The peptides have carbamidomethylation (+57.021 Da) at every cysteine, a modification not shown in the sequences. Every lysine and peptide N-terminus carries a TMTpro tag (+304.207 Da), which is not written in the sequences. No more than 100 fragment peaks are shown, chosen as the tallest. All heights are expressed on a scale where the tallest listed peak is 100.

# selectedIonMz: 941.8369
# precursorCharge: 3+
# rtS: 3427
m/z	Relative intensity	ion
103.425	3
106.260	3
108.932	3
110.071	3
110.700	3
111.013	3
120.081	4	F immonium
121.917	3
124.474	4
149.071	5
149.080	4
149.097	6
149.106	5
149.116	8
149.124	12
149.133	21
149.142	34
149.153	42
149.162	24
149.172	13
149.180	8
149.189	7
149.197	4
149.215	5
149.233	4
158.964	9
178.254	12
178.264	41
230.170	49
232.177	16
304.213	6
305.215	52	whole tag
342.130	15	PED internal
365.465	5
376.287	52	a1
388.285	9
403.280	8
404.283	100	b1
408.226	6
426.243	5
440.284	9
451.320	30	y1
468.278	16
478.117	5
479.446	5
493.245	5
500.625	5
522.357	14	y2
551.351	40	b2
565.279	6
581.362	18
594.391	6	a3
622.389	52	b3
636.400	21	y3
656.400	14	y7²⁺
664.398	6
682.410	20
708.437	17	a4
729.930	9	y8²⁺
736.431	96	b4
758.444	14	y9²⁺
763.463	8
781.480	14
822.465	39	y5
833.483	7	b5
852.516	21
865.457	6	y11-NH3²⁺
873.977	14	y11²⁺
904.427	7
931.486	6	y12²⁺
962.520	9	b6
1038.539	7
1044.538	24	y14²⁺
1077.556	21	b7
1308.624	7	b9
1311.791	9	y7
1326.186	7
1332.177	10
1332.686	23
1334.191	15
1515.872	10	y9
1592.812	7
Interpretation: VFANPEDCAGFGKGENAK
ID confidence: 99%
Calculated monoisotopic mass: 2822.4843 Da; Matched intensity: 53%; Cleavages seen: 14 of 17; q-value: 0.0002; Protein: Microsomal glutathione S-transferase 1 (Mgst1, Q91VS7); Location: 43-60; Precursor neutral mass: 2822.489 Da

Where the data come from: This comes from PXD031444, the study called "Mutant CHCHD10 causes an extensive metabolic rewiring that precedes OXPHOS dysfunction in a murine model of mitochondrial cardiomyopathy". The sample was prepared from Mus musculus. Heart tissue was minced, homogenized and lysed in 9 M urea, 50 mM Tris pH 8 with phosphatase and protease inhibitors. LC-MS/MS was run on an Orbitrap Fusion Lumos. Experimental condition: material: heart. Proteolysis was carried out with trypsin. Run on Orbitrap Fusion Lumos, fragmented with HCD.